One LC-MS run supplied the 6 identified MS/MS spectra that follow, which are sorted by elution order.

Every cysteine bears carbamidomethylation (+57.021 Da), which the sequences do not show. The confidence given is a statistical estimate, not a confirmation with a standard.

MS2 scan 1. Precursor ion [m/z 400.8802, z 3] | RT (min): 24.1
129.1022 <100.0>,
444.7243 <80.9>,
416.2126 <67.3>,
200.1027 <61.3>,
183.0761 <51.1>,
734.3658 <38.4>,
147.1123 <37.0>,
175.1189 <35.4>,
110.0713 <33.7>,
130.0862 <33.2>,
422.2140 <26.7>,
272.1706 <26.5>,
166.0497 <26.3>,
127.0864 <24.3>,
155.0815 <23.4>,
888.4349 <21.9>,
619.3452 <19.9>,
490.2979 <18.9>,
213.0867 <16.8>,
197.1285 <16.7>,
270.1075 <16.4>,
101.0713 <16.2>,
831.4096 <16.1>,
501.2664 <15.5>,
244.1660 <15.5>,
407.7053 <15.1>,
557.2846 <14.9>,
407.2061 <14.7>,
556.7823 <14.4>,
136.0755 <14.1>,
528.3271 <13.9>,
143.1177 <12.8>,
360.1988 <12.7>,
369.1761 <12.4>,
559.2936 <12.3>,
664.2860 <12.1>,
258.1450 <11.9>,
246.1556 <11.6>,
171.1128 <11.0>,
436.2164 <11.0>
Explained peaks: 129.1022 is y1-18; 444.7243 is y8^2; 416.2126 is y7^2; 200.1027 is b2; 183.0761 is b2-17; 734.3658 is y6; 147.1123 is y1; 130.0862 is y1-17; 127.0864 is internal GP-28; 155.0815 is internal GP; 888.4349 is y8; 619.3452 is y5; 490.2979 is y4; 213.0867 is internal PD; 270.1075 is internal GPD; 101.0713 is Q immonium; 501.2664 is y9^2; 407.7053 is y7-18^2 13C; 557.2846 is y10-17^2 13C; 407.2061 is y7-18^2; 556.7823 is y10-17^2; 143.1177 is internal LG-28; 258.1450 is y2-17; 171.1128 is internal LG
Proposed sequence: AQLGPDESKQK (prob. 99%)

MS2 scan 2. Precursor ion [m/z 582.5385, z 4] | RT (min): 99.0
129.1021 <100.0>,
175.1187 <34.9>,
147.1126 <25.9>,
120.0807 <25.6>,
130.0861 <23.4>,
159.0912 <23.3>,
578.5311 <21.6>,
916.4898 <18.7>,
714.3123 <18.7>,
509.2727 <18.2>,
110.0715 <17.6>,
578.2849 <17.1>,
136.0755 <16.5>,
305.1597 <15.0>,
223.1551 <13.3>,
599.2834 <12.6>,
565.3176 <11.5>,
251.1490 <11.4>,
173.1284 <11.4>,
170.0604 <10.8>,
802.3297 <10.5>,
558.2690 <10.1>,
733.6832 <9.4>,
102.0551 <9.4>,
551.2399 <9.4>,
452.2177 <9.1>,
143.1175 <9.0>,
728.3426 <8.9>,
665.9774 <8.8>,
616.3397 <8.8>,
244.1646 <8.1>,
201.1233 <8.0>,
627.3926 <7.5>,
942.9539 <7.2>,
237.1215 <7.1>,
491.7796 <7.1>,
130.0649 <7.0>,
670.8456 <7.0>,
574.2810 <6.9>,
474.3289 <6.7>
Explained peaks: 129.1021 is y1-18; 147.1126 is y1; 120.0807 is F immonium; 130.0861 is y1-17; 159.0912 is W immonium; 578.5311 is precursor-17^4 13C; 714.3123 is y6; 509.2727 is y13^3; 578.2849 is precursor-17^4; 599.2834 is y5; 802.3297 is b6; 558.2690 is b4; 733.6832 is y18^3; 102.0551 is E immonium; 452.2177 is y4; 942.9539 is y16^2; 670.8456 is y11^2
Proposed sequence: KWQDEDGKKQLEKDFSSMK (prob. 99%)

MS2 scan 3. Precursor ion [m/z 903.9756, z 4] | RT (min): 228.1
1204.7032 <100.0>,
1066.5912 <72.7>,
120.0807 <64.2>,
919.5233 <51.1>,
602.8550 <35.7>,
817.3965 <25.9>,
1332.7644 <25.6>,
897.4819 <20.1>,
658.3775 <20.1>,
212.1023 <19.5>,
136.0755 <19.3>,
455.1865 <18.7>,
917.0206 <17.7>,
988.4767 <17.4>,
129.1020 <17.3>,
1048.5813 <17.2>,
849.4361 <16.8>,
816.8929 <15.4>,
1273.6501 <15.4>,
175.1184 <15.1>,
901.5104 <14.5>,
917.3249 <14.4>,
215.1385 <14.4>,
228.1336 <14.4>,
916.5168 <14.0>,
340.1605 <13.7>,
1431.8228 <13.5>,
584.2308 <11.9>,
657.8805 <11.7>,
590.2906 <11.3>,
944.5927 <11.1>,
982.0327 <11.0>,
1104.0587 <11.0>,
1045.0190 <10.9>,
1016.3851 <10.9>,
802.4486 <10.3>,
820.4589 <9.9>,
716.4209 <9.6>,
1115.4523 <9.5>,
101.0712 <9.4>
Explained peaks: 1204.7032 is y10; 1066.5912 is b9; 120.0807 is F immonium; 919.5233 is b8; 602.8550 is y10^2; 817.3965 is b14-17^2 13C; 1332.7644 is y11; 658.3775 is y11-17^2; 212.1023 is internal PN; 136.0755 is Y immonium; 455.1865 is internal PNQD; 917.0206 is y16^2 13C; 1048.5813 is b9-18; 849.4361 is y22^3; 816.8929 is b14-17^2; 1273.6501 is y22^2; 175.1184 is y1; 901.5104 is b8-18; 215.1385 is internal LT; 228.1336 is internal VQ; 916.5168 is y16^2; 340.1605 is internal PNQ; 1431.8228 is y12; 584.2308 is internal PNQDE; 657.8805 is y11-18^2; 944.5927 is y8; 982.0327 is y17^2; 1104.0587 is y19^2; 802.4486 is b7-18; 820.4589 is b7; 716.4209 is y12^2; 101.0712 is Q immonium
Proposed sequence: KLVQTYSVFPNQDEMSDVVVQPYNSLLTLKR isolated at M+1 (prob. 90%)

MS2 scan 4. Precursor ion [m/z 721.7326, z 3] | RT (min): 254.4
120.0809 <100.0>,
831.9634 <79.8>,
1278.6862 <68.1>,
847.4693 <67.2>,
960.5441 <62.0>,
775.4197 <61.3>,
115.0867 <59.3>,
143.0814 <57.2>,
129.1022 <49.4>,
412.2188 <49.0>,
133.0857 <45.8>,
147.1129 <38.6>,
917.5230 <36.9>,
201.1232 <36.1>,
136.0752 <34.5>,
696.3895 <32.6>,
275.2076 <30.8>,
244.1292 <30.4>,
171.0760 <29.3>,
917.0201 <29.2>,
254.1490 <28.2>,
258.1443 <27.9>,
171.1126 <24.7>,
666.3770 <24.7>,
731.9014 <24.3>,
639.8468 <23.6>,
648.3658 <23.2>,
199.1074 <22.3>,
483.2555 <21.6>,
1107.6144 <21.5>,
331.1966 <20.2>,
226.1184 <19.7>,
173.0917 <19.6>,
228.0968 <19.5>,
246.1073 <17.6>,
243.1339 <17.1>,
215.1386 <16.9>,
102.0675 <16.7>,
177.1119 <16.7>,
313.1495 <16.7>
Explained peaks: 120.0809 is F immonium; 831.9634 is y15^2; 1278.6862 is y11; 847.4693 is y7; 960.5441 is y8; 775.4197 is y14^2; 115.0867 is a2; 143.0814 is b2; 129.1022 is y1-18; 147.1129 is y1; 917.5230 is y17^2 13C; 201.1232 is internal LS; 696.3895 is y12^2; 275.2076 is y2; 244.1292 is b3; 917.0201 is y17^2; 258.1443 is internal EK; 171.1126 is internal GI; 731.9014 is y13^2; 639.8468 is y11^2; 483.2555 is b6-18; 1107.6144 is y9; 226.1184 is b3-18; 173.0917 is internal AT; 228.0968 is internal TSG-18; 246.1073 is internal TSG; 243.1339 is internal IE; 215.1386 is internal IE-28; 313.1495 is b4-18
Proposed sequence: AATSGILSALGNFLAQMIEKK (prob. 99%)

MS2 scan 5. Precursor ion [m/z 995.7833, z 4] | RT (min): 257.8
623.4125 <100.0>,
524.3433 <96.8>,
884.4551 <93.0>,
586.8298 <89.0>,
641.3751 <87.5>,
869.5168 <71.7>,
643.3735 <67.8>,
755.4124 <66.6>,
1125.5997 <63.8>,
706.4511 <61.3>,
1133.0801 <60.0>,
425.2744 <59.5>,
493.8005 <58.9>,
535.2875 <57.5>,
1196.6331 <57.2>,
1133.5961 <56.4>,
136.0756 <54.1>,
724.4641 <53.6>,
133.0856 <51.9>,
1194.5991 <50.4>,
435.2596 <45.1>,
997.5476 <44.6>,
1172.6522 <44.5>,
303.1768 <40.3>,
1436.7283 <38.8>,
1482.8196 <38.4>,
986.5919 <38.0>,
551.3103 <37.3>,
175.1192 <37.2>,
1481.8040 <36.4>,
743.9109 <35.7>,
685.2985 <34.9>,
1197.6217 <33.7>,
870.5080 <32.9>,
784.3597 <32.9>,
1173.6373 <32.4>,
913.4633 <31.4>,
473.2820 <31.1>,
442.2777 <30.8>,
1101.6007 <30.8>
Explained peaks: 884.4551 is y8; 641.3751 is y6; 755.4124 is y7; 1125.5997 is y10; 1133.0801 is y21^2; 1196.6331 is y11; 136.0756 is Y immonium; 997.5476 is y9; 303.1768 is y2; 1482.8196 is y14 13C; 175.1192 is y1; 1481.8040 is y14; 685.2985 is internal PCLENA; 473.2820 is y4
Proposed sequence: (+42.01)-LGTLVVTYVDAINSGAVPCLENAVTALAQLENPAAVQR (prob. 90%)

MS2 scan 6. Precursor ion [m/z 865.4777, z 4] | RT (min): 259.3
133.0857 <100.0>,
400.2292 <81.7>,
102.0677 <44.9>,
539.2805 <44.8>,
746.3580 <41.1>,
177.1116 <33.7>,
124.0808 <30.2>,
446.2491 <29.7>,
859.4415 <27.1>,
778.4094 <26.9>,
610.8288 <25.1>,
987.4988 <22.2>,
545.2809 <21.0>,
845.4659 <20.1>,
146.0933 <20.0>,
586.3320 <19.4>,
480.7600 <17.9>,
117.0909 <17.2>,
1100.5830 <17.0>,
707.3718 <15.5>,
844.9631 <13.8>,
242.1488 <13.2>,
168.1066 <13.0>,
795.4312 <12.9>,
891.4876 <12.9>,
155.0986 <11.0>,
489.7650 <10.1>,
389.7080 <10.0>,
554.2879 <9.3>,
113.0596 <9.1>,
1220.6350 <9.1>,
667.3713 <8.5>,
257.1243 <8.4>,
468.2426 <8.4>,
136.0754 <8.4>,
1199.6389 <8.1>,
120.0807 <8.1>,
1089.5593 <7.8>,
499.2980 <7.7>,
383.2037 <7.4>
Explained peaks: 400.2292 is y4; 746.3580 is y7; 859.4415 is y8; 987.4988 is y9; 586.3320 is y6; 1100.5830 is y10; 499.2980 is y5; 383.2037 is y4-17
Proposed sequence: (+42.01)-LGQEAPAALSELLQQVVLQTGAVLQLCSVPGAR (prob. 90%)

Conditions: Organism of origin: Homo sapiens. Sample conditions: material: cell line; strain: OVCA433. Protease: trypsin. How were the ions fragmented? By HCD.